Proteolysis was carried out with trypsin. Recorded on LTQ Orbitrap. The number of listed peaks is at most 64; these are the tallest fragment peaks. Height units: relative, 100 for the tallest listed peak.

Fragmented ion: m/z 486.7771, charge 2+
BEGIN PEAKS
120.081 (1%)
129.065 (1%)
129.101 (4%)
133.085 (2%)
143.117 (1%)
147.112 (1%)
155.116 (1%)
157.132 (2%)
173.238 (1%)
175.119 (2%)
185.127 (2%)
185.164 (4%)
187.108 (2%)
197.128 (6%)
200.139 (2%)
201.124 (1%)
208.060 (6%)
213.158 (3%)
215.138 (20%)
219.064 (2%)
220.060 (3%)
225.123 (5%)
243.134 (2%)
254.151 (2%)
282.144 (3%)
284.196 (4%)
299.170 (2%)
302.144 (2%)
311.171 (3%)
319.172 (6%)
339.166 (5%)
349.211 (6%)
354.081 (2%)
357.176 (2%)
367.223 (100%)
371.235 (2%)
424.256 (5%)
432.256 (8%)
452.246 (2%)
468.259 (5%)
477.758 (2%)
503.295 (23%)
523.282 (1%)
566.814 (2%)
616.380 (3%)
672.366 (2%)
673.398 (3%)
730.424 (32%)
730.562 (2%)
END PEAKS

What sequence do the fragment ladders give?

At charge 2+, a precursor m/z of 486.7771 gives a neutral mass of 971.540 Da.

y series, read from the C-terminus, beginning at water plus a proton (19.018):
y1 175.119: +156.101 = R
y3 319.172: +144.053 = a gap (could be G + S, in either order)
y4 432.256: +113.084 = L/I
y5 503.295: +71.039 = A
y6 616.380: +113.085 = L/I
y7 673.398: +57.018 = G
y8 730.424: +57.026 = G
Spacing between the final y ion and MH+: 242.12 = a gap (could be E + L/I, or K + N, in either order)

b series read N-terminus first; origin at a proton (1.007):
b2 243.134: +242.127 = a gap (could be E + L/I, or K + N, in either order)
b ion 357.176: +114.042 = possibly N, or G + G

From these steps alone: [gap 242.127]GGLAL[gap 144.053]R. Leu and Ile weigh the same, so both are written L.

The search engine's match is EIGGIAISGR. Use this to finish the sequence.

The gap of 242.127 is EI, calculated 242.127.
The gap of 144.053 is SG, calculated 144.053.
Its calculated mass is 971.540 Da, and the precursor gives 971.540.

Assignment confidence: near certain, 99%
Assignments: 175.12 is y1; 319.17 is y3; 432.26 is y4; 503.30 is y5; 616.38 is y6; 673.40 is y7; 730.42 is y8; 243.13 is b2; 357.18 is b4; 302.14 is y3-NH3; 225.12 is b2-H2O; 282.14 is b3-H2O; 339.17 is b4-H2O; 452.25 is b5-H2O; 523.28 is b6-H2O; 215.14 is a2; 299.17 is internal GGIA